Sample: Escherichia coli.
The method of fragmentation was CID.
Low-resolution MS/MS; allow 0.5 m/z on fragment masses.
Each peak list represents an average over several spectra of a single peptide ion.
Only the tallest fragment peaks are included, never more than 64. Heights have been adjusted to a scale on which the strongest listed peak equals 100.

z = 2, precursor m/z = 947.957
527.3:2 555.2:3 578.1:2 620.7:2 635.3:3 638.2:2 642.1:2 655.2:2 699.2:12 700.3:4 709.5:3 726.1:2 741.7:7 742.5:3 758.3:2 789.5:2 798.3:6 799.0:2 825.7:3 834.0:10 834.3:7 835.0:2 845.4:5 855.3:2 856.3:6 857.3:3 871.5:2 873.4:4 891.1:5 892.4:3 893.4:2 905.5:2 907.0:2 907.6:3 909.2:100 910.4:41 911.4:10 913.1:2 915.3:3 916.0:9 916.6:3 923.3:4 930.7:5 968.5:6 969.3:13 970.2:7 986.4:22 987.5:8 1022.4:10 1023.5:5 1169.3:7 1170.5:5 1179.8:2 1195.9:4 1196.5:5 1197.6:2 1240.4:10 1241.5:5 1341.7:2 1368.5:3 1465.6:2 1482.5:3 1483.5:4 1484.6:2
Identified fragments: 527.3 b5, 555.2 y4, 620.7 y11²⁺, 638.2 b6-NH3, 642.1 y5, 655.2 b6, 699.2 y6, 700.3 y6 13C, 741.7 y13²⁺, 798.3 y14²⁺, 834.0 y15²⁺, 855.3 b8-H2O, 856.3 b8-NH3, 857.3 b8-NH3 13C, 873.4 b8, 909.2 y8, 969.3 b9-NH3, 970.2 b9-NH3 13C, 986.4 b9, 987.5 b9 13C, 1022.4 y9, 1023.5 y9 13C, 1196.5 b11, 1197.6 b11 13C, 1240.4 y11, 1241.5 y11 13C, 1368.5 y12, 1465.6 y13-NH3, 1483.5 b14-NH3, 1484.6 b14-NH3 13C
Peptide candidates: {"DLALNQAM(+15.99)IPLGSC(+57.02)TM(+15.99)K": "almost certain"}
Mods: oxidation on M8, carbamidomethylation on C14 and oxidation on M16; Chemical formula: C78H135N21O27S3; Intensity explained: 63%; From protein: Glycine dehydrogenase (decarboxylating) (gcvP, P33195); Residues: 499-515; Order taken from the database: D1-L2, A7-M8, P10-L11, C14-K17